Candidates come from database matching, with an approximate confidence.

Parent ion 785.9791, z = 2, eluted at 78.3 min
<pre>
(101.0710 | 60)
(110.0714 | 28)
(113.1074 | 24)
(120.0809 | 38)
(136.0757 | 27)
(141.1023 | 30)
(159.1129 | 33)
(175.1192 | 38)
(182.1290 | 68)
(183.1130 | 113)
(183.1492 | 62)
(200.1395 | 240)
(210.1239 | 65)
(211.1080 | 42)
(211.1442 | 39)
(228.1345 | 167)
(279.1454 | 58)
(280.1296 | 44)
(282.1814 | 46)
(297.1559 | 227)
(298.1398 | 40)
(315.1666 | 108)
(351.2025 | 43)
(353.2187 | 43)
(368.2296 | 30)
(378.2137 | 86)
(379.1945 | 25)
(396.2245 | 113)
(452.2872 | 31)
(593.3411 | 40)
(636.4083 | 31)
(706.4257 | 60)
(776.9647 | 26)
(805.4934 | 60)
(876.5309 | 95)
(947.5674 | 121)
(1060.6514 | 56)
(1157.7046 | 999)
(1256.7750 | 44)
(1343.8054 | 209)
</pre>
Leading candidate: QVSVPLAAVLAIYAR
Assignment confidence: 0.90
Modified residues: none
Calculated mass: 1569.9243 Da
Share of listed intensity explained: 82%
Bond coverage: 10 of 14
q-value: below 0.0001
Neutral mass: 1569.944 Da
Residues the ladder does not order: Q1-V2, A11-A14
Fragment assignments:
<pre>
(101.0710 | 60) "a1"
(110.0714 | 28) "?"
(113.1074 | 24) "?"
(120.0809 | 38) "?"
(136.0757 | 27) "Y immonium"
(141.1023 | 30) "?"
(159.1129 | 33) "?"
(175.1192 | 38) "y1"
(182.1290 | 68) "?"
(183.1130 | 113) "?"
(183.1492 | 62) "internal PL-CO"
(200.1395 | 240) "a2"
(210.1239 | 65) "b2-H2O"
(211.1080 | 42) "b2-NH3"
(211.1442 | 39) "internal PL"
(228.1345 | 167) "b2"
(279.1454 | 58) "?"
(280.1296 | 44) "?"
(282.1814 | 46) "internal PLA"
(297.1559 | 227) "b3-H2O"
(298.1398 | 40) "b3-NH3"
(315.1666 | 108) "b3"
(351.2025 | 43) "?"
(353.2187 | 43) "internal PLAA"
(368.2296 | 30) "?"
(378.2137 | 86) "?"
(379.1945 | 25) "?"
(396.2245 | 113) "b4-H2O"
(452.2872 | 31) "internal PLAAV"
(593.3411 | 40) "y5"
(636.4083 | 31) "?"
(706.4257 | 60) "y6"
(776.9647 | 26) "precursor-H2O++"
(805.4934 | 60) "y7"
(876.5309 | 95) "y8"
(947.5674 | 121) "y9"
(1060.6514 | 56) "y10"
(1157.7046 | 999) "y11"
(1256.7750 | 44) "y12"
(1343.8054 | 209) "y13"
</pre>

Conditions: Digested with trypsin. Fragmentation = HCD.